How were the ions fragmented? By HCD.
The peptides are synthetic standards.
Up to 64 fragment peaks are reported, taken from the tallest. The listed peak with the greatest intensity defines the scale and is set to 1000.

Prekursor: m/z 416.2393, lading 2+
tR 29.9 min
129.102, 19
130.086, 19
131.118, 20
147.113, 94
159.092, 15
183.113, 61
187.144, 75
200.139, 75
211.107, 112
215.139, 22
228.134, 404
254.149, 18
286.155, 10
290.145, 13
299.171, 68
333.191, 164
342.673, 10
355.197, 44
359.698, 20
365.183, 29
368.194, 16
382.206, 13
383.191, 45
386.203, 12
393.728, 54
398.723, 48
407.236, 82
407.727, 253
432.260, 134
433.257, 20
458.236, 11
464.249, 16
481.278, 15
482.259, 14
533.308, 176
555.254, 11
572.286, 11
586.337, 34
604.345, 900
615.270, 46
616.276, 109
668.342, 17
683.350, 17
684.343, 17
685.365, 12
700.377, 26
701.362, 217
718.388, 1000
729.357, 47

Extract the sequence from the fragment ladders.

The precursor ion at m/z 416.2393 carries charge 2+, so its neutral mass is 830.464 Da.

y series read C-terminus first; origin at water plus a proton (19.018):
y1 147.113: +128.095 = K
y2 333.191: +186.078 = W
y3 432.260: +99.069 = V
y4 533.308: +101.048 = T
y5 604.345: +71.037 = A
y6 718.388: +114.043 = N
Last y ion to MH+: 113.08 = L/I

b ions read from the N-terminal end; the starting point is a proton (1.007):
b2 228.134: +227.127 = tentatively A + R, or L/I + N, or Q + V, order unknown
b3 299.171: +71.037 = A
b(n) 685.365: +386.194 = an open gap
(MH+ - H2O) less the final b ion: 128.10 = K

The peptide INATVWK is the match, with a theoretical mass of 830.465 Da. Telling L from I takes more than these masses.

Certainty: 0.99
Labelled peaks: {"129.102": "y1-18", "130.086": "y1-17", "147.113": "y1", "159.092": "immonium W", "200.139": "a2", "211.107": "b2-17", "228.134": "b2", "286.155": "int VW", "299.171": "b3", "333.191": "y2", "359.698": "y6^2", "382.206": "b4-18", "383.191": "b4-17", "386.203": "int NATV", "407.236": "precursor-18^2", "407.727": "precursor-17^2", "432.260": "y3", "458.236": "int ATVW", "481.278": "b5-18", "482.259": "b5-17", "533.308": "y4", "586.337": "y5-18", "604.345": "y5", "668.342": "b6-17", "685.365": "b6", "700.377": "y6-18", "701.362": "y6-17", "718.388": "y6"}